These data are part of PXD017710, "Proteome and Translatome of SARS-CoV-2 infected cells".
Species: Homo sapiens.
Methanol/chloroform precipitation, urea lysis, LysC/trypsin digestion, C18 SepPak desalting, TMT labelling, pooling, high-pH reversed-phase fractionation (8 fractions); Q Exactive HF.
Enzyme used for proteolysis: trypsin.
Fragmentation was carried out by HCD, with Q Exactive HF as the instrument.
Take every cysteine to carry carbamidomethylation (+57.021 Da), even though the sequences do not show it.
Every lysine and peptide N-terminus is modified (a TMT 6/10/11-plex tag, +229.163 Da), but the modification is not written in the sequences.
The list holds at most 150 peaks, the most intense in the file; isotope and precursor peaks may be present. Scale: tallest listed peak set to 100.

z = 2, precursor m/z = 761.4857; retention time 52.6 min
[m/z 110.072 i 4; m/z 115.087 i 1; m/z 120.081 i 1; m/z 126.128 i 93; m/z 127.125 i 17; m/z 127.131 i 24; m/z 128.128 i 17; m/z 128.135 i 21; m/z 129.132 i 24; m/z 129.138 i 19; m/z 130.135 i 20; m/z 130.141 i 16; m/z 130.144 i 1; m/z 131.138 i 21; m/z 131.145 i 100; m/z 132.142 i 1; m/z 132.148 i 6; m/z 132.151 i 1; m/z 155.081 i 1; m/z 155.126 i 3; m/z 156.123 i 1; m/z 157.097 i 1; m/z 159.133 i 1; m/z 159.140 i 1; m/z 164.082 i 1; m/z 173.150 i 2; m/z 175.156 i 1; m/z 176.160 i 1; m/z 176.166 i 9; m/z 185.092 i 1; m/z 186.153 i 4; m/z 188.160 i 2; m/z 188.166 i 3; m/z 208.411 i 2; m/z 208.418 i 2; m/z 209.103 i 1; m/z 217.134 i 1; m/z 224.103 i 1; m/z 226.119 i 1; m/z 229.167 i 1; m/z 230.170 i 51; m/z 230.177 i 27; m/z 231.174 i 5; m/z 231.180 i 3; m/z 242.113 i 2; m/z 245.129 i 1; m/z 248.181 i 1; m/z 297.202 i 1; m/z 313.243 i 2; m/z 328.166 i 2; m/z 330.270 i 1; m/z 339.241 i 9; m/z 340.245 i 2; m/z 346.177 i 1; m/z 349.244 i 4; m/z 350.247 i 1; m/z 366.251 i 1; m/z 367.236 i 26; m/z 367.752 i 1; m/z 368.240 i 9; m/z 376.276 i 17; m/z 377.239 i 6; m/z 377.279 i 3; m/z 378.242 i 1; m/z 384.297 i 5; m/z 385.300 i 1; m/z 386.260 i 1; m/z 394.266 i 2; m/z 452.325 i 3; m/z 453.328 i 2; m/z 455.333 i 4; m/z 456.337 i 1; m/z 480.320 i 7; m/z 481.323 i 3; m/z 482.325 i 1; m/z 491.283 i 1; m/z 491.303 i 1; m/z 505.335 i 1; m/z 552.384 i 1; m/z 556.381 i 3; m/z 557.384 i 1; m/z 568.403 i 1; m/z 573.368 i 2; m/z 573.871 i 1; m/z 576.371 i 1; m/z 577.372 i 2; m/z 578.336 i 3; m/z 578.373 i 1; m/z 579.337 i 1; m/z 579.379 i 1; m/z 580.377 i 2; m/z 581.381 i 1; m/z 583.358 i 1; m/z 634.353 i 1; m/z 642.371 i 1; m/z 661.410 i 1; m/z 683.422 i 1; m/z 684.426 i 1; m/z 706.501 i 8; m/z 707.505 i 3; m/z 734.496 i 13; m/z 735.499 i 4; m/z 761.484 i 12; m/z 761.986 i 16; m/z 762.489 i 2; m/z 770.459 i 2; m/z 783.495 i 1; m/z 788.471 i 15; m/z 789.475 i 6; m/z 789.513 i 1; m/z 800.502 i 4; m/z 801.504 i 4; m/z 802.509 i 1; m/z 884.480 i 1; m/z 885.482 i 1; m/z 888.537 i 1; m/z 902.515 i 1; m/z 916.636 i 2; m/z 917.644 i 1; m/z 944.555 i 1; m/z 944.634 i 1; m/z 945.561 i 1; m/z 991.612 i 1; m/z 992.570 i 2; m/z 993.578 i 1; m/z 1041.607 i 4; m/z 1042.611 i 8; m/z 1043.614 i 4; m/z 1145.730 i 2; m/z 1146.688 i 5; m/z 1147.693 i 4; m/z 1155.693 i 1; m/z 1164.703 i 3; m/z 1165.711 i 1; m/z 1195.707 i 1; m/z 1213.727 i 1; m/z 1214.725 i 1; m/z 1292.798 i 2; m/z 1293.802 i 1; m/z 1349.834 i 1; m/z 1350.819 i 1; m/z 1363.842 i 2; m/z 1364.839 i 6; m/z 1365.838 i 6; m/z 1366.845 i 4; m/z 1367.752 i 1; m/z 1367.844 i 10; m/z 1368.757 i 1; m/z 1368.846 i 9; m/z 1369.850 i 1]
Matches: {"FKPLSDK": "95%"}
Modifications: only the fixed ones
Formula: C63[13C]12H123N12[15N]3O17
Explained intensity: 68%
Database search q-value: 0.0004
Protein: Replication factor C subunit 4 (RFC4, P35249)
Location: 199-205
Protein's organism: Homo sapiens
Observed mass: 1520.957 Da
What each peak is: [(120.081, "imm. F"), (126.128, "tag reporter"), (127.125, "tag reporter"), (127.131, "tag reporter"), (128.128, "tag reporter"), (128.135, "tag reporter"), (129.132, "tag reporter"), (129.138, "tag reporter"), (130.135, "tag reporter"), (130.141, "tag reporter"), (130.144, "tag reporter"), (131.138, "tag reporter"), (131.145, "tag reporter"), (132.142, "tag reporter 13C"), (132.148, "tag reporter 13C"), (230.170, "cleaved tag"), (231.174, "cleaved tag 13C"), (349.244, "a1"), (350.247, "a1 13C"), (376.276, "y1"), (377.239, "b1"), (377.279, "y1 13C"), (378.242, "b1 13C"), (491.303, "y2"), (568.403, "int(KPL)"), (573.368, "y6++"), (573.871, "y6++ 13C"), (578.336, "y3"), (579.337, "y3 13C"), (706.501, "a2"), (707.505, "a2 13C"), (734.496, "b2"), (735.499, "b2 13C"), (761.484, "p++"), (761.986, "p++ 13C"), (762.489, "p++ 13C2"), (770.459, "y5-H2O"), (788.471, "y5"), (789.475, "y5 13C"), (916.636, "a4"), (917.644, "a4 13C"), (944.634, "b4"), (1145.730, "y6"), (1146.688, "b6"), (1147.693, "b6 13C")]